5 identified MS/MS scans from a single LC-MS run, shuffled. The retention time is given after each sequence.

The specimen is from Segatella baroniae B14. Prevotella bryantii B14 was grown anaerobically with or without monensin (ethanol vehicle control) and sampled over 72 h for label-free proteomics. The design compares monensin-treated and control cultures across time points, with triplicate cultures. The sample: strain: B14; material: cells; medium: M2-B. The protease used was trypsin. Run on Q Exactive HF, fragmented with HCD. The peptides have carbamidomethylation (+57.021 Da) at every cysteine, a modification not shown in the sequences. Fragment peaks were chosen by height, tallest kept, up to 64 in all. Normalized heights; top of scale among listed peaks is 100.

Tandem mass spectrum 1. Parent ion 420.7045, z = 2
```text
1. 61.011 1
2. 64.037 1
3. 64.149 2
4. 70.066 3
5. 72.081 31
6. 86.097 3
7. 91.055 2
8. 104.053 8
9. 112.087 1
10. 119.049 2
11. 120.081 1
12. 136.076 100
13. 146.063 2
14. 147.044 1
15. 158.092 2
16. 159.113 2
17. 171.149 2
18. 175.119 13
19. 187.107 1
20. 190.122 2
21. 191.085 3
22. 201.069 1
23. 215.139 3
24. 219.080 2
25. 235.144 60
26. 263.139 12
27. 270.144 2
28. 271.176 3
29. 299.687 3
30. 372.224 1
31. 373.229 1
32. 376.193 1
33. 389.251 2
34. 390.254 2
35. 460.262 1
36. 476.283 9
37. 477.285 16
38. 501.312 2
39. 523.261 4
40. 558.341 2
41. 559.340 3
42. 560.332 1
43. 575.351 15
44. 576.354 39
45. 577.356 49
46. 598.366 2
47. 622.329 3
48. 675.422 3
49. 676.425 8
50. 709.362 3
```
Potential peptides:
1) MSVFNSR: 0.99
Peak assignments:
```text
1. 61.011 1 [unknown]
2. 64.037 1 [unknown]
3. 64.149 2 [unknown]
4. 70.066 3 [unknown]
5. 72.081 31 [imm. V]
6. 86.097 3 [unknown]
7. 91.055 2 [unknown]
8. 104.053 8 [imm. M]
9. 112.087 1 [imm. R-NH3]
10. 119.049 2 [unknown]
11. 120.081 1 [imm. F]
12. 136.076 100 [unknown]
13. 146.063 2 [unknown]
14. 147.044 1 [unknown]
15. 158.092 2 [y1-NH3]
16. 159.113 2 [unknown]
17. 171.149 2 [unknown]
18. 175.119 13 [y1]
19. 187.107 1 [unknown]
20. 190.122 2 [unknown]
21. 191.085 3 [a2]
22. 201.069 1 [b2-H2O]
23. 215.139 3 [unknown]
24. 219.080 2 [b2]
25. 235.144 60 [unknown]
26. 263.139 12 [unknown]
27. 270.144 2 [unknown]
28. 271.176 3 [unknown]
29. 299.687 3 [unknown]
30. 372.224 1 [unknown]
31. 373.229 1 [unknown]
32. 376.193 1 [y3]
33. 389.251 2 [unknown]
34. 390.254 2 [unknown]
35. 460.262 1 [unknown]
36. 476.283 9 [unknown]
37. 477.285 16 [unknown]
38. 501.312 2 [unknown]
39. 523.261 4 [y4]
40. 558.341 2 [unknown]
41. 559.340 3 [unknown]
42. 560.332 1 [unknown]
43. 575.351 15 [unknown]
44. 576.354 39 [unknown]
45. 577.356 49 [unknown]
46. 598.366 2 [unknown]
47. 622.329 3 [y5]
48. 675.422 3 [unknown]
49. 676.425 8 [unknown]
50. 709.362 3 [y6]
```
Eluted at 43.0 min

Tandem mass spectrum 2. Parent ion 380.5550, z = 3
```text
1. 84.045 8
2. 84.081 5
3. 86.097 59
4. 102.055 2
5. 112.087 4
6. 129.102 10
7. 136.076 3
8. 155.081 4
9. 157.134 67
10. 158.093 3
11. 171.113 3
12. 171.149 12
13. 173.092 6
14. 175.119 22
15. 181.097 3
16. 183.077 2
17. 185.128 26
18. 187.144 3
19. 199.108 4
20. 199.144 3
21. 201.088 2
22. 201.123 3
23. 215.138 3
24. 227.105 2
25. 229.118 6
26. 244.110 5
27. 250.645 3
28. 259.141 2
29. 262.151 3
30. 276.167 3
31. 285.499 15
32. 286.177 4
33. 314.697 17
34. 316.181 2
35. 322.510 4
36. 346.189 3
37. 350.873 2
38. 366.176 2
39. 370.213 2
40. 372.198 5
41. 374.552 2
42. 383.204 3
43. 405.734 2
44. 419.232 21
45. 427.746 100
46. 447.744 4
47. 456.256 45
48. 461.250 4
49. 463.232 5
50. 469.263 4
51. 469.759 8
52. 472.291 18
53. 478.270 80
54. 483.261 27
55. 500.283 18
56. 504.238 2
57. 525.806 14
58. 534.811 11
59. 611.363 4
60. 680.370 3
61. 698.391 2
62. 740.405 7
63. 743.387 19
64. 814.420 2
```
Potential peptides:
1) ALTPERPVTR: 0.99
Peak assignments:
```text
1. 84.045 8 [imm. E-H2O]
2. 84.081 5 [unknown]
3. 86.097 59 [imm. L/I]
4. 102.055 2 [imm. E]
5. 112.087 4 [imm. R-NH3]
6. 129.102 10 [unknown]
7. 136.076 3 [unknown]
8. 155.081 4 [unknown]
9. 157.134 67 [a2]
10. 158.093 3 [y1-NH3]
11. 171.113 3 [int TP-CO]
12. 171.149 12 [unknown]
13. 173.092 6 [unknown]
14. 175.119 22 [y1]
15. 181.097 3 [int TP-H2O]
16. 183.077 2 [unknown]
17. 185.128 26 [b2]
18. 187.144 3 [int LT-CO]
19. 199.108 4 [int TP]
20. 199.144 3 [unknown]
21. 201.088 2 [unknown]
22. 201.123 3 [int VT]
23. 215.138 3 [int LT]
24. 227.105 2 [int PE]
25. 229.118 6 [unknown]
26. 244.110 5 [unknown]
27. 250.645 3 [unknown]
28. 259.141 2 [y2-NH3]
29. 262.151 3 [unknown]
30. 276.167 3 [y2]
31. 285.499 15 [y7+++]
32. 286.177 4 [b3]
33. 314.697 17 [y5++]
34. 316.181 2 [unknown]
35. 322.510 4 [unknown]
36. 346.189 3 [unknown]
37. 350.873 2 [unknown]
38. 366.176 2 [unknown]
39. 370.213 2 [y6-H2O++]
40. 372.198 5 [unknown]
41. 374.552 2 [parent-H2O+++]
42. 383.204 3 [int PER]
43. 405.734 2 [unknown]
44. 419.232 21 [y7-NH3++]
45. 427.746 100 [y7++]
46. 447.744 4 [unknown]
47. 456.256 45 [unknown]
48. 461.250 4 [unknown]
49. 463.232 5 [unknown]
50. 469.263 4 [y8-H2O++]
51. 469.759 8 [y8-NH3++]
52. 472.291 18 [y4]
53. 478.270 80 [y8++]
54. 483.261 27 [unknown]
55. 500.283 18 [unknown]
56. 504.238 2 [unknown]
57. 525.806 14 [y9-H2O++]
58. 534.811 11 [y9++]
59. 611.363 4 [y5-NH3]
60. 680.370 3 [int PERPVT]
61. 698.391 2 [unknown]
62. 740.405 7 [y6-NH3]
63. 743.387 19 [unknown]
64. 814.420 2 [unknown]
```
Eluted at 32.3 min

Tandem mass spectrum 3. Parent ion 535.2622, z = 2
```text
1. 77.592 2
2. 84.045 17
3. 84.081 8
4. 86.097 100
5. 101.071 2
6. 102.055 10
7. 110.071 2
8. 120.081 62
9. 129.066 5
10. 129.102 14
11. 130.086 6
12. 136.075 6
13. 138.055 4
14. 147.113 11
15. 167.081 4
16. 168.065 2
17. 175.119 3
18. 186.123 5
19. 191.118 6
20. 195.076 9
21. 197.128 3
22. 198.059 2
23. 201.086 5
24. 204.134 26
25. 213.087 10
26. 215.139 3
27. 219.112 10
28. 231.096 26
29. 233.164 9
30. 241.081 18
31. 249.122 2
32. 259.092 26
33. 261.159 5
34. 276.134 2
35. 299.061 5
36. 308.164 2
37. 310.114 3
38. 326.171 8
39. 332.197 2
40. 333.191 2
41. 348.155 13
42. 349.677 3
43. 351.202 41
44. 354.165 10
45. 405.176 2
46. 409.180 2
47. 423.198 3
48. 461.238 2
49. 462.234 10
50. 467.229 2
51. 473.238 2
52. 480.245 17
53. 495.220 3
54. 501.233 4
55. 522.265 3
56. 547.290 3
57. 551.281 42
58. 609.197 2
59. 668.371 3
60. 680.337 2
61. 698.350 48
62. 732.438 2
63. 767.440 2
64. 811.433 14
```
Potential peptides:
1) EEIFAEFGK: 0.99
Peak assignments:
```text
1. 77.592 2 [unknown]
2. 84.045 17 [imm. E-H2O]
3. 84.081 8 [imm. K-NH3]
4. 86.097 100 [imm. L/I]
5. 101.071 2 [unknown]
6. 102.055 10 [a1]
7. 110.071 2 [unknown]
8. 120.081 62 [imm. F]
9. 129.066 5 [unknown]
10. 129.102 14 [y1-H2O]
11. 130.086 6 [y1-NH3]
12. 136.075 6 [unknown]
13. 138.055 4 [unknown]
14. 147.113 11 [y1]
15. 167.081 4 [unknown]
16. 168.065 2 [unknown]
17. 175.119 3 [unknown]
18. 186.123 5 [y2-H2O]
19. 191.118 6 [int FA-CO]
20. 195.076 9 [unknown]
21. 197.128 3 [unknown]
22. 198.059 2 [unknown]
23. 201.086 5 [int AE]
24. 204.134 26 [y2]
25. 213.087 10 [unknown]
26. 215.139 3 [unknown]
27. 219.112 10 [int FA]
28. 231.096 26 [a2]
29. 233.164 9 [int IF-CO]
30. 241.081 18 [b2-H2O]
31. 249.122 2 [unknown]
32. 259.092 26 [b2]
33. 261.159 5 [int IF]
34. 276.134 2 [unknown]
35. 299.061 5 [unknown]
36. 308.164 2 [unknown]
37. 310.114 3 [unknown]
38. 326.171 8 [unknown]
39. 332.197 2 [int IFA]
40. 333.191 2 [y3-H2O]
41. 348.155 13 [int FAE]
42. 349.677 3 [y6++]
43. 351.202 41 [y3]
44. 354.165 10 [b3-H2O]
45. 405.176 2 [int AEFG]
46. 409.180 2 [unknown]
47. 423.198 3 [unknown]
48. 461.238 2 [int EIFA]
49. 462.234 10 [y4-H2O]
50. 467.229 2 [unknown]
51. 473.238 2 [unknown]
52. 480.245 17 [y4]
53. 495.220 3 [int FAEF]
54. 501.233 4 [b4-H2O]
55. 522.265 3 [unknown]
56. 547.290 3 [unknown]
57. 551.281 42 [y5]
58. 609.197 2 [unknown]
59. 668.371 3 [unknown]
60. 680.337 2 [y6-H2O]
61. 698.350 48 [y6]
62. 732.438 2 [unknown]
63. 767.440 2 [unknown]
64. 811.433 14 [y7]
```
Eluted at 63.3 min

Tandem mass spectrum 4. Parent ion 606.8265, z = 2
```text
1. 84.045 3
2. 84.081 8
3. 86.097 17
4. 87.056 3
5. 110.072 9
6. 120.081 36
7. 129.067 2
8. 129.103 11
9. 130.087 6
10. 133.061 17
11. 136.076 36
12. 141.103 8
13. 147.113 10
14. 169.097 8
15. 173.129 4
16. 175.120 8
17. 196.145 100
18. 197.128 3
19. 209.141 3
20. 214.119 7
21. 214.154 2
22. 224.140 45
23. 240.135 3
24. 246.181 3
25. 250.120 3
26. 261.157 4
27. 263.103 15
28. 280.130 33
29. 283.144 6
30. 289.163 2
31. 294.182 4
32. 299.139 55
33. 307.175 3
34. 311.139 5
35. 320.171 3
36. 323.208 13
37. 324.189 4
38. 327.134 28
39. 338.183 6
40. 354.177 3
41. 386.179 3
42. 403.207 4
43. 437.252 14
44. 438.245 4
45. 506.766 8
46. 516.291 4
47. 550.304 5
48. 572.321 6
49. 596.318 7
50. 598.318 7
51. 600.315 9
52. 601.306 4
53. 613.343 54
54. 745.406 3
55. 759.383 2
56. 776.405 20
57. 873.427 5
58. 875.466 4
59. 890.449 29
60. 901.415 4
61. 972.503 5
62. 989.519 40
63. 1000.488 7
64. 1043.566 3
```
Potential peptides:
1) SIHVNVMGEVK: 0.99
Peak assignments:
```text
1. 84.045 3 [imm. E-H2O]
2. 84.081 8 [imm. K-NH3]
3. 86.097 17 [imm. L/I]
4. 87.056 3 [imm. N]
5. 110.072 9 [imm. H]
6. 120.081 36 [unknown]
7. 129.067 2 [unknown]
8. 129.103 11 [y1-H2O]
9. 130.087 6 [y1-NH3]
10. 133.061 17 [unknown]
11. 136.076 36 [unknown]
12. 141.103 8 [unknown]
13. 147.113 10 [y1]
14. 169.097 8 [unknown]
15. 173.129 4 [a2]
16. 175.120 8 [unknown]
17. 196.145 100 [unknown]
18. 197.128 3 [unknown]
19. 209.141 3 [unknown]
20. 214.119 7 [unknown]
21. 214.154 2 [unknown]
22. 224.140 45 [unknown]
23. 240.135 3 [unknown]
24. 246.181 3 [y2]
25. 250.120 3 [unknown]
26. 261.157 4 [unknown]
27. 263.103 15 [unknown]
28. 280.130 33 [unknown]
29. 283.144 6 [unknown]
30. 289.163 2 [unknown]
31. 294.182 4 [unknown]
32. 299.139 55 [unknown]
33. 307.175 3 [unknown]
34. 311.139 5 [unknown]
35. 320.171 3 [b3-H2O]
36. 323.208 13 [unknown]
37. 324.189 4 [unknown]
38. 327.134 28 [unknown]
39. 338.183 6 [b3]
40. 354.177 3 [unknown]
41. 386.179 3 [unknown]
42. 403.207 4 [unknown]
43. 437.252 14 [b4]
44. 438.245 4 [unknown]
45. 506.766 8 [y9++]
46. 516.291 4 [unknown]
47. 550.304 5 [unknown]
48. 572.321 6 [unknown]
49. 596.318 7 [unknown]
50. 598.318 7 [parent-NH3++]
51. 600.315 9 [unknown]
52. 601.306 4 [unknown]
53. 613.343 54 [unknown]
54. 745.406 3 [unknown]
55. 759.383 2 [unknown]
56. 776.405 20 [y7]
57. 873.427 5 [unknown]
58. 875.466 4 [y8]
59. 890.449 29 [unknown]
60. 901.415 4 [unknown]
61. 972.503 5 [unknown]
62. 989.519 40 [unknown]
63. 1000.488 7 [unknown]
64. 1043.566 3 [unknown]
```
Eluted at 50.3 min

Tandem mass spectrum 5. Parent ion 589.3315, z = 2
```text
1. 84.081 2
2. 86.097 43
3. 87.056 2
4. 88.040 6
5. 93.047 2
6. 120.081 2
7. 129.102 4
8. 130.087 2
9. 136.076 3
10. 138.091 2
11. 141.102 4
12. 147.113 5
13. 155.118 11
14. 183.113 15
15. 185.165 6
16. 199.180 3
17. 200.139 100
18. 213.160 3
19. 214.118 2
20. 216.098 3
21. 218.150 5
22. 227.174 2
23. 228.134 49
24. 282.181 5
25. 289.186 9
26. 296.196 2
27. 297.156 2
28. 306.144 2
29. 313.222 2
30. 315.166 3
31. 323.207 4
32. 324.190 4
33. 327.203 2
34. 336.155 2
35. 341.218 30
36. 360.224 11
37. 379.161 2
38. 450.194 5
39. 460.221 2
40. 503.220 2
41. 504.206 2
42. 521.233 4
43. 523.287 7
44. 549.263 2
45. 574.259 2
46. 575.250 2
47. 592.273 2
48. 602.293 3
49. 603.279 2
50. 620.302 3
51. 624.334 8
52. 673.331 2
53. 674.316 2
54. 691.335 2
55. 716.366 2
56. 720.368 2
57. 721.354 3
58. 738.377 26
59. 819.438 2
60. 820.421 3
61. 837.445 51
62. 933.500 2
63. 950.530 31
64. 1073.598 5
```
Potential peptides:
1) NLIVNTYAAAK: 0.99
Peak assignments:
```text
1. 84.081 2 [imm. K-NH3]
2. 86.097 43 [imm. L/I]
3. 87.056 2 [a1]
4. 88.040 6 [unknown]
5. 93.047 2 [unknown]
6. 120.081 2 [unknown]
7. 129.102 4 [y1-H2O]
8. 130.087 2 [y1-NH3]
9. 136.076 3 [imm. Y]
10. 138.091 2 [unknown]
11. 141.102 4 [unknown]
12. 147.113 5 [y1]
13. 155.118 11 [unknown]
14. 183.113 15 [unknown]
15. 185.165 6 [int IV-CO]
16. 199.180 3 [int LI-CO]
17. 200.139 100 [a2]
18. 213.160 3 [int IV]
19. 214.118 2 [int VN]
20. 216.098 3 [int NT]
21. 218.150 5 [y2]
22. 227.174 2 [int LI]
23. 228.134 49 [b2]
24. 282.181 5 [unknown]
25. 289.186 9 [y3]
26. 296.196 2 [unknown]
27. 297.156 2 [int VNT-H2O]
28. 306.144 2 [int YAA]
29. 313.222 2 [a3]
30. 315.166 3 [int VNT]
31. 323.207 4 [b3-H2O]
32. 324.190 4 [b3-NH3]
33. 327.203 2 [int IVN]
34. 336.155 2 [int TYA]
35. 341.218 30 [b3]
36. 360.224 11 [y4]
37. 379.161 2 [int NTY]
38. 450.194 5 [int NTYA]
39. 460.221 2 [unknown]
40. 503.220 2 [unknown]
41. 504.206 2 [unknown]
42. 521.233 4 [unknown]
43. 523.287 7 [y5]
44. 549.263 2 [unknown]
45. 574.259 2 [unknown]
46. 575.250 2 [unknown]
47. 592.273 2 [unknown]
48. 602.293 3 [unknown]
49. 603.279 2 [unknown]
50. 620.302 3 [unknown]
51. 624.334 8 [y6]
52. 673.331 2 [unknown]
53. 674.316 2 [unknown]
54. 691.335 2 [unknown]
55. 716.366 2 [unknown]
56. 720.368 2 [y7-H2O]
57. 721.354 3 [y7-NH3]
58. 738.377 26 [y7]
59. 819.438 2 [y8-H2O]
60. 820.421 3 [y8-NH3]
61. 837.445 51 [y8]
62. 933.500 2 [y9-NH3]
63. 950.530 31 [y9]
64. 1073.598 5 [unknown]
```
Eluted at 52.7 min